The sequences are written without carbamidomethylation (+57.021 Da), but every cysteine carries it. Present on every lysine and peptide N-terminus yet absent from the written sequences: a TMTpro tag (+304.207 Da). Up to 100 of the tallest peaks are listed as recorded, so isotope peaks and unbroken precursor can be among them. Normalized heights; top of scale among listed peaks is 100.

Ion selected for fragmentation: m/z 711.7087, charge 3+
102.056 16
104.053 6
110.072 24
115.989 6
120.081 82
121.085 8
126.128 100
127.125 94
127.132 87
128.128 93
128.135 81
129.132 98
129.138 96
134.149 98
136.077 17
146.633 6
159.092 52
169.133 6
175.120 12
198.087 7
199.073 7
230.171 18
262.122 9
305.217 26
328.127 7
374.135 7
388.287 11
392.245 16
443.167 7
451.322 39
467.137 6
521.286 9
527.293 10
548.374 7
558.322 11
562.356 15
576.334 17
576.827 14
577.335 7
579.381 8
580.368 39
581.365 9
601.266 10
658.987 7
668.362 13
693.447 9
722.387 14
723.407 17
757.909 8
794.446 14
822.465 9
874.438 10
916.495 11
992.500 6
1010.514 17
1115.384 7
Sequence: SPSFASEWDEIEK
Chance of being right: 99%
Elemental formula: C84[13C]14H147N17[15N]4O31
Theoretical neutral mass: 2132.0923 Da
Mass error: +5.6 ppm
Share of listed intensity explained: 79%
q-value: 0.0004
Peak annotations:
102.056 imm E
120.081 imm F
121.085 imm F iso1
126.128 reporter
127.125 reporter
127.132 reporter
128.128 reporter
128.135 reporter
129.132 reporter
129.138 reporter
134.149 reporter
159.092 imm W
305.217 cleaved tag
392.245 b1
451.322 y1
558.322 b3-H2O
562.356 y2-H2O
576.334 b3
577.335 b3 iso1
580.368 y2
693.447 y3
723.407 b4
794.446 b5
992.500 b7-H2O
1010.514 b7

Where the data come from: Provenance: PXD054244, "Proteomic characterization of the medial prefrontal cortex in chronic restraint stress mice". The biological material was derived from Mus musculus. Conditions of this sample: material: medial prefrontal cortex. Digest: trypsin. The instrument used was Orbitrap Fusion Lumos.